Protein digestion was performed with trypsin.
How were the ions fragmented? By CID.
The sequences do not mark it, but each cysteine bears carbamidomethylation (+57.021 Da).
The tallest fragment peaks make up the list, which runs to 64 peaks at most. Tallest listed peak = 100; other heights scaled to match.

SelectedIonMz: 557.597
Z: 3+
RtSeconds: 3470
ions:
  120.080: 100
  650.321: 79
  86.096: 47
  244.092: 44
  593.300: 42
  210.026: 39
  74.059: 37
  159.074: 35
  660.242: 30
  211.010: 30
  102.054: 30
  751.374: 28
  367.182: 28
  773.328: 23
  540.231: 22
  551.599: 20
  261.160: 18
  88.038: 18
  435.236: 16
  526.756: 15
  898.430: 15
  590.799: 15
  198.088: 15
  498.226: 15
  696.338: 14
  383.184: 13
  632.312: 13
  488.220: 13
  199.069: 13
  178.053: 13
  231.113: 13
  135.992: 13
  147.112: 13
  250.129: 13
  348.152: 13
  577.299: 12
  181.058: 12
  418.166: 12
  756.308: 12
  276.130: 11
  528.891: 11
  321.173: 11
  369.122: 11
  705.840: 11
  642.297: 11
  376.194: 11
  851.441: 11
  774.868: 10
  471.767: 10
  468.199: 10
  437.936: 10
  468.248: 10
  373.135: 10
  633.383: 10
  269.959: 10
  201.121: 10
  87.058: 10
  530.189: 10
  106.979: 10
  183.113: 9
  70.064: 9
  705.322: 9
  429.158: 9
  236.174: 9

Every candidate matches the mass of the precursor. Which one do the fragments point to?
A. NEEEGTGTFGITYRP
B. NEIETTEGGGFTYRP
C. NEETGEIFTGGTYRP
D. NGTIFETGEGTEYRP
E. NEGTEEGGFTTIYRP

Result: C, NEETGEIFTGGTYRP.

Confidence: secure
Ions assigned:
70.064,imm(P)
74.059,imm(T)
86.096,imm(L/I)
102.054,imm(E)
120.080,imm(F)
159.074,int(TG)
244.092,b2+
261.160,int(IF)
367.182,y7-H2O++
373.135,b3+
376.194,y7++
435.236,y3+
551.599,precursor-H2O+++
593.300,y5+
632.312,y6-H2O+
650.321,y6+
660.242,b6+
705.840,y13-NH3++
751.374,y7+
756.308,b7-NH3+
773.328,b7+
898.430,y8+